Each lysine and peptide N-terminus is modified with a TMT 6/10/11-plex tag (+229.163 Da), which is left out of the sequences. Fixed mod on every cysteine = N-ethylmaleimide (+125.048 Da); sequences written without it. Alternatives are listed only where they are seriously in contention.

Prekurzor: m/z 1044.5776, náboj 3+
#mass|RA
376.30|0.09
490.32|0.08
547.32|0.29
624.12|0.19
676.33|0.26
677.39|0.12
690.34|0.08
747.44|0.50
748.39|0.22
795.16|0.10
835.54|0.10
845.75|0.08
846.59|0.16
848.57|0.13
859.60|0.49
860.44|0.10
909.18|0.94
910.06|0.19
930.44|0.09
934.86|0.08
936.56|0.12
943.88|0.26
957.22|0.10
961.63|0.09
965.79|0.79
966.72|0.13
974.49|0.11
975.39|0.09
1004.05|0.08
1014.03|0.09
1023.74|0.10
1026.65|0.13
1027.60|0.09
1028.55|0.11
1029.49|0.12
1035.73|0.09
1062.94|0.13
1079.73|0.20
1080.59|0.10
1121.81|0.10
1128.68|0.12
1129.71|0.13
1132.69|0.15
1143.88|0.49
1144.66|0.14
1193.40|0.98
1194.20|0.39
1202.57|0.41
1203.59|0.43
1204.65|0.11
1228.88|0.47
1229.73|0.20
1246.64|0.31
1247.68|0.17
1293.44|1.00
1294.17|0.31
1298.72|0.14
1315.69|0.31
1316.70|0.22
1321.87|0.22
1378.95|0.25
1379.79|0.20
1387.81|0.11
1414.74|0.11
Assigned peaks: b_19^2 at 1293.44, b_17^2 at 1193.40, b_13^2 at 909.18, b_14^2 at 965.79, y_5 at 747.44, b_12^2 at 859.60, b_16^2 at 1143.88, b_18^2 at 1228.88, y_8 at 1202.57, y_9 at 1315.69, b_7 at 1246.64, y_3 at 547.32, y_4 at 676.33, b_21^2 at 1378.95, y_5 M+1 at 748.39, b_20^2 at 1321.87, y_9 M+1 at 1316.70, b_15^2 at 1079.73, b_7^2 at 624.12, b_7 M+1 at 1247.68, y_6 at 846.59, b_6 at 1132.69, y_4 M+1 at 677.39, y_10 at 1414.74, y_7 at 974.49, b_11^2 at 795.16, b_3 at 835.54, y_1 at 376.30, y_7 M+1 at 975.39, y_2 at 490.32
Leading candidate: KTFPTVNPSTGEVICQVAEGNK (0.99)
Modified residues: only the fixed ones; Elemental formula: C130[13C]12H230N31[15N]3O42S; Theoretical neutral mass: 3130.6941 Da; Mass error: +5.4 ppm; Explained intensity: 67%; Bond coverage: 14 of 21; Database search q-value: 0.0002; Protein match: Aldehyde dehydrogenase, mitochondrial (Aldh2, P47738); Organism: Mus musculus

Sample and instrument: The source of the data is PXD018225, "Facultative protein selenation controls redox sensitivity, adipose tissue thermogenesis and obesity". The biological material was derived from Mus musculus. The proteins had been digested by trypsin. Note that the data were acquired on LTQ Orbitrap Velos with CID fragmentation. MS2 resolution: low (0.5 m/z tolerance).